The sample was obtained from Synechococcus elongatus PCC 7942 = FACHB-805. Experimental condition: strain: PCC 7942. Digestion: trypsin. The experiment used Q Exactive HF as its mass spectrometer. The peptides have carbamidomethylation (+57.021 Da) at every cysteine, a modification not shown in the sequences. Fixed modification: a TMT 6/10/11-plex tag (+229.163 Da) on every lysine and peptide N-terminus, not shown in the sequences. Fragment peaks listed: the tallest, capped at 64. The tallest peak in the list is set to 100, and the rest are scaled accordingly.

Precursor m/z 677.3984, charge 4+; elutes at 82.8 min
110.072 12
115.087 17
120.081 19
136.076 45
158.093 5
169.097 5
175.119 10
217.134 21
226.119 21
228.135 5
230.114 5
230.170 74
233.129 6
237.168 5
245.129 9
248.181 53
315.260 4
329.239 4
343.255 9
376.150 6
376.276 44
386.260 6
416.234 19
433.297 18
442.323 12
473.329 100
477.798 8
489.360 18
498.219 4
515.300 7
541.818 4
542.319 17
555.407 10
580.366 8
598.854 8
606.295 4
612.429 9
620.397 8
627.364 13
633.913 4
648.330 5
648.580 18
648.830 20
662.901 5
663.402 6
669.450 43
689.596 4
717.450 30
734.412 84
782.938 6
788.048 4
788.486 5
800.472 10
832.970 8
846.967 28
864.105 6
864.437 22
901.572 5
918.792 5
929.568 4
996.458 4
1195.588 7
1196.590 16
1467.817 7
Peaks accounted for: y1 = 376.28, y2 = 473.33, y2^2 = 237.17, y3 = 620.40, y4 = 717.45, y5 = 788.49, y6 = 901.57, b1 = 329.24, b2 = 386.26, b9^2 = 598.85, b10^2 = 627.36, b12 = 1467.82, b12^2 = 734.41, b13^2 = 782.94, b14^2 = 846.97, internal PEGVD = 498.22, F immonium = 120.08, cleaved tag = 230.17
Putative IDs:
1) VGFRPALPEGVDPQLLAPFPK - 99%
Mods: only the fixed ones
Calculated mass: 2705.5674 Da
Mass error: -1.1 ppm
Bonds covered: 13 of 20
Source protein: Sulfate-binding protein (sbpA, P27366)
Location: 293-313
Stretches of unproven order: F3-E9, V11-D12